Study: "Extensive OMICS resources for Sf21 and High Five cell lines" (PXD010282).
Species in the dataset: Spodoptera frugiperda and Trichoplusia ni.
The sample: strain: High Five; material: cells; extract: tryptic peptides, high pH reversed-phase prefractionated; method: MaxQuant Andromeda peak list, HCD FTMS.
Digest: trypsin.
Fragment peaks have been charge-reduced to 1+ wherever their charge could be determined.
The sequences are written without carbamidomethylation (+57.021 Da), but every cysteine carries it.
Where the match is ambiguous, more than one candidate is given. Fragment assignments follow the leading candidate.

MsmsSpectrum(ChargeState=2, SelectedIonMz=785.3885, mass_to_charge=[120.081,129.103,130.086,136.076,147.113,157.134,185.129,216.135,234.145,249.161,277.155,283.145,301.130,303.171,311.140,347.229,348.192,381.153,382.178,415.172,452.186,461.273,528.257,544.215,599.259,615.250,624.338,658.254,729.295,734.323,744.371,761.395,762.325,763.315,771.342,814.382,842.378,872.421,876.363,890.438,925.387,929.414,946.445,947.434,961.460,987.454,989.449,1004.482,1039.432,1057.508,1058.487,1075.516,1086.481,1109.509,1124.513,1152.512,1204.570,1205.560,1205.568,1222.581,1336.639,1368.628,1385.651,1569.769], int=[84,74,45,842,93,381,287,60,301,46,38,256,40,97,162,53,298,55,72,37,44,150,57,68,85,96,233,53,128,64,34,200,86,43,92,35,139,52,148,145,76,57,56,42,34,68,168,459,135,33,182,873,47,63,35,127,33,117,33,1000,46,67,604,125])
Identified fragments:
1222.58	y10+
1075.52	y9+
136.08	imm(Y)
1385.65	y11+
1004.48	y8+
157.13	a2+
234.15	y2+
348.19	b3+
185.13	b2+
283.15	YF-CO internal
624.34	y5+
761.40	y6+
1058.49	y9-NH3+
311.14	YF internal
461.27	y4+
890.44	y7+
1569.77	prec+
147.11	y1+
120.08	imm(F)
129.10	y1-H2O+
382.18	YFA internal
987.45	y8-NH3+
544.22	NEHY internal
1368.63	y11-NH3+
1109.51	b9+
216.14	y2-H2O+
528.26	HYNI internal
929.41	b8-NH3+
946.45	b8+
381.15	NEH internal
347.23	y3+
872.42	y7-H2O+
249.16	LY-CO internal
1336.64	b11+
130.09	y1-NH3+
301.13	HY internal
277.16	LY internal
415.17	HYN internal
744.37	y6-NH3+
1205.57	y10-H2O+ M+1
1057.51	y9-H2O+
1204.57	y10-H2O+
Matches: {"ALYFANEHYNISK": 0.99}
Elemental formula: C73H104N18O21
Monoisotopic mass: 1568.7623 Da
Observed mass: 1568.762 Da
Order not fixed by the main ion series: A1-L2